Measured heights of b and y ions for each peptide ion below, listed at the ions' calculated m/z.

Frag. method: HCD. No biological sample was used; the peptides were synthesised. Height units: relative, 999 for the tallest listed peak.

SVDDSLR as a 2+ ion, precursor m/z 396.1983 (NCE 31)
1. MZ=175.119 ab=160 ann=y1
2. MZ=187.108 ab=150 ann=b2
3. MZ=288.203 ab=30 ann=y2
4. MZ=375.235 ab=350 ann=y3
5. MZ=490.262 ab=240 ann=y4
6. MZ=605.289 ab=999 ann=y5
7. MZ=704.357 ab=30 ann=y6

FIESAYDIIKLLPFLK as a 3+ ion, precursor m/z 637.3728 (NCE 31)
1. MZ=147.113 ab=270 ann=y1
2. MZ=260.197 ab=270 ann=y2
3. MZ=261.160 ab=440 ann=b2
4. MZ=390.202 ab=40 ann=b3
5. MZ=407.265 ab=80 ann=y3
6. MZ=504.318 ab=839 ann=y4
7. MZ=542.878 ab=40 ann=y9++
8. MZ=600.392 ab=140 ann=y10++
9. MZ=617.402 ab=170 ann=y5
10. MZ=681.923 ab=190 ann=y11++
11. MZ=717.442 ab=210 ann=y12++
12. MZ=730.486 ab=190 ann=y6
13. MZ=760.958 ab=460 ann=y13++
14. MZ=825.479 ab=999 ann=y14++
15. MZ=858.581 ab=270 ann=y7
16. MZ=882.021 ab=90 ann=y15++
17. MZ=971.665 ab=330 ann=y8
18. MZ=1084.749 ab=110 ann=y9
19. MZ=1199.776 ab=170 ann=y10
20. MZ=1362.839 ab=120 ann=y11
21. MZ=1503.846 ab=30 ann=b13

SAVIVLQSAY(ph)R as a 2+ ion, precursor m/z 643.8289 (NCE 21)
1. MZ=159.076 ab=70 ann=b2
2. MZ=175.119 ab=40 ann=y1
3. MZ=258.145 ab=559 ann=b3
4. MZ=371.229 ab=649 ann=b4
5. MZ=409.184 ab=20 ann=y6++
6. MZ=418.149 ab=180 ann=y2
7. MZ=458.718 ab=30 ann=y7++
8. MZ=470.297 ab=739 ann=b5
9. MZ=489.186 ab=230 ann=y3
10. MZ=515.260 ab=260 ann=y8++
11. MZ=564.794 ab=260 ann=y9++
12. MZ=576.218 ab=669 ann=y4
13. MZ=583.381 ab=410 ann=b6
14. MZ=704.276 ab=430 ann=y5
15. MZ=711.440 ab=180 ann=b7
16. MZ=798.472 ab=100 ann=b8
17. MZ=817.360 ab=999 ann=y6
18. MZ=869.509 ab=30 ann=b9
19. MZ=916.429 ab=849 ann=y7
20. MZ=1029.513 ab=380 ann=y8
21. MZ=1112.539 ab=20 ann=b10
22. MZ=1128.581 ab=40 ann=y9

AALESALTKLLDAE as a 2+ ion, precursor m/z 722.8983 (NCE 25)
1. MZ=143.081 ab=150 ann=b2
2. MZ=148.060 ab=749 ann=y1
3. MZ=219.098 ab=839 ann=y2
4. MZ=256.166 ab=609 ann=b3
5. MZ=334.124 ab=669 ann=y3
6. MZ=385.208 ab=549 ann=b4
7. MZ=443.256 ab=140 ann=b9++
8. MZ=447.209 ab=240 ann=y4
9. MZ=472.240 ab=260 ann=b5
10. MZ=499.798 ab=150 ann=b10++
11. MZ=543.277 ab=529 ann=b6
12. MZ=556.340 ab=110 ann=b11++
13. MZ=560.293 ab=180 ann=y5
14. MZ=595.319 ab=60 ann=y11++
15. MZ=613.853 ab=749 ann=b12++
16. MZ=649.372 ab=280 ann=b13++
17. MZ=651.861 ab=240 ann=y12++
18. MZ=656.361 ab=410 ann=b7
19. MZ=687.380 ab=20 ann=y13++
20. MZ=688.388 ab=559 ann=y6
21. MZ=757.409 ab=280 ann=b8
22. MZ=789.435 ab=999 ann=y7
23. MZ=885.504 ab=200 ann=b9
24. MZ=902.519 ab=899 ann=y8
25. MZ=973.556 ab=519 ann=y9
26. MZ=998.588 ab=480 ann=b10
27. MZ=1060.589 ab=959 ann=y10
28. MZ=1111.672 ab=749 ann=b11
29. MZ=1189.631 ab=420 ann=y11
30. MZ=1226.699 ab=500 ann=b12
31. MZ=1297.736 ab=100 ann=b13
32. MZ=1302.715 ab=50 ann=y12